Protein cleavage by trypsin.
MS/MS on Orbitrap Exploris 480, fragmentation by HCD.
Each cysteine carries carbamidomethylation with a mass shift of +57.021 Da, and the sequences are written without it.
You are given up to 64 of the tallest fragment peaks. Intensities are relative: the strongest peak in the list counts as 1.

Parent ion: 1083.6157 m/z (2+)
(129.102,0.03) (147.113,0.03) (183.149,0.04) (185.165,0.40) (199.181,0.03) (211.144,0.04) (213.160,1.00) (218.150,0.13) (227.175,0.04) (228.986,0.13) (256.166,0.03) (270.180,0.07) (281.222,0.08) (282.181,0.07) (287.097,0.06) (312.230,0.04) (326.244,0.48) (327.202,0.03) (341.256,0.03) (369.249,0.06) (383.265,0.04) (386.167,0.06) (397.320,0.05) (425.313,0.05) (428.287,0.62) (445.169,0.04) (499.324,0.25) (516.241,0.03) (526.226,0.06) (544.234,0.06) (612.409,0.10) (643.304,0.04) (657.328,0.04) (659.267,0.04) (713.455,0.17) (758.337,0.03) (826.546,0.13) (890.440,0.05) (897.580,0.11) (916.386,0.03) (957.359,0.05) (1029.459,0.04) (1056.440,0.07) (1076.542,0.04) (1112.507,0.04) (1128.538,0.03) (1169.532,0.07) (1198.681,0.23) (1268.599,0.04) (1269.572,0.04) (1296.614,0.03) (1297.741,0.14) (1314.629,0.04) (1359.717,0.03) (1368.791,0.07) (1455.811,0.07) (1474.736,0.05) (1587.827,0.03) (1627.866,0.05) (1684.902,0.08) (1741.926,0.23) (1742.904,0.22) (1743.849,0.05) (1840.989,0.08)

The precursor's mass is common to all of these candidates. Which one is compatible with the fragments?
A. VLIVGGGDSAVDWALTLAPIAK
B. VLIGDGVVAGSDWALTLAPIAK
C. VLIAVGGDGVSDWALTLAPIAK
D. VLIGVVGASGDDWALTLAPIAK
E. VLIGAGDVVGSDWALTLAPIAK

A

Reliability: 0.99
Peak labels: 147.113 = y1, 218.150 = y2, 428.287 = y4, 499.324 = y5, 612.409 = y6, 713.455 = y7, 826.546 = y8, 897.580 = y9, 1198.681 = y11, 1297.741 = y12, 1368.791 = y13, 1455.811 = y14, 1627.866 = y16, 1684.902 = y17, 1741.926 = y18, 1840.989 = y19, 213.160 = b2, 326.244 = b3, 425.313 = b4, 129.102 = y1-H2O, 185.165 = a2, 397.320 = a4, 183.149 = int(PI-CO), 199.181 = int(LI-CO), 211.144 = int(PI), 227.175 = int(LI), 270.180 = int(IVG), 282.181 = int(LAP), 287.097 = int(GGGD), 327.202 = int(IVGG), 383.265 = int(LIVG)
Probably co-isolated: DGSSHQVMDVLVGDETGSILMSVWDSNIQK/3 at m/z 1083.18, with 890.440 = y7, 1056.440 = b10, 1076.542 = y9, 1169.532 = b11, 1268.599 = b12